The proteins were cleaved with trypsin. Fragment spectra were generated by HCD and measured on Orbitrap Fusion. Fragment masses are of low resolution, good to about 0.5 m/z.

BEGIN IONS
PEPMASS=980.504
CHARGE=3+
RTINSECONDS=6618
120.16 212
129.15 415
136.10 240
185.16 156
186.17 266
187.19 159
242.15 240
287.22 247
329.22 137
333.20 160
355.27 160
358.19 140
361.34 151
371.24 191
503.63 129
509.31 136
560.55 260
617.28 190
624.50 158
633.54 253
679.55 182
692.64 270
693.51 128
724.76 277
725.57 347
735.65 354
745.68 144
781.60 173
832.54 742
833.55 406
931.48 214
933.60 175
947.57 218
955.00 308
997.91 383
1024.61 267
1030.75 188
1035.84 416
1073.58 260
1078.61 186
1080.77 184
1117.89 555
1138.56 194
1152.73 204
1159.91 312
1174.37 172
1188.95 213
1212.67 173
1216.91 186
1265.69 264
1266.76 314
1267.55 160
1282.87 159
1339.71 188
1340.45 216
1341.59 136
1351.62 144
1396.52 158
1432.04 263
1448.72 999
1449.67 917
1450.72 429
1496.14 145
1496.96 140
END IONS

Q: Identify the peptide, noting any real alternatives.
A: NAFFKDLTSIQLLPSGEMDPNFISVR
Conf.: 99%
Could also be: nothing close

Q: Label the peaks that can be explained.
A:
mz,ion
120.16,Imm-F
186.17,b2
333.20,b3
361.34,y3
633.54,b11++
735.65,y6
781.60,y14++
832.54,y7
833.55,y7 isotope
931.48,b17++
947.57,y8
1024.61,b9
1078.61,y9
1159.91,b21++
1265.69,b11
1351.62,y12
1448.72,y13
1449.67,y13 isotope

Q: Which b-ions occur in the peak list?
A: b2, b3, b9, b11, b17 and b21.

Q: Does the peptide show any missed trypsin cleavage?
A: 1 altogether: after K5.